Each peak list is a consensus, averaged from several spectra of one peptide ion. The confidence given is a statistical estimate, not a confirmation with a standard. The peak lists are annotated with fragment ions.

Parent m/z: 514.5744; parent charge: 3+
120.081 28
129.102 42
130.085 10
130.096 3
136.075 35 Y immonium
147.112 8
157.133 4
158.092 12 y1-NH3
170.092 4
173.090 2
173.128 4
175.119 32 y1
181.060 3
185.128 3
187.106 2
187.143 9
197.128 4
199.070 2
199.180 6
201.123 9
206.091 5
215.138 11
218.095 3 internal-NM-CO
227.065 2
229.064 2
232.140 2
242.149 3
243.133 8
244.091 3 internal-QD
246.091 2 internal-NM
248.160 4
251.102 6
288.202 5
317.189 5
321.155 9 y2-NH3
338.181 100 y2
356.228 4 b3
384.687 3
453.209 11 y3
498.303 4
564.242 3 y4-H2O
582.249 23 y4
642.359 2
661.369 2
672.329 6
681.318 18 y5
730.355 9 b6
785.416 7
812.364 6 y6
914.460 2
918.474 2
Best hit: LKNMQDMVEDYR (high, 99%)
Order not fixed by the main ion series: L1-N3, M4-D6

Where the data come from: Organism(s): Homo sapiens. Fragmented by HCD.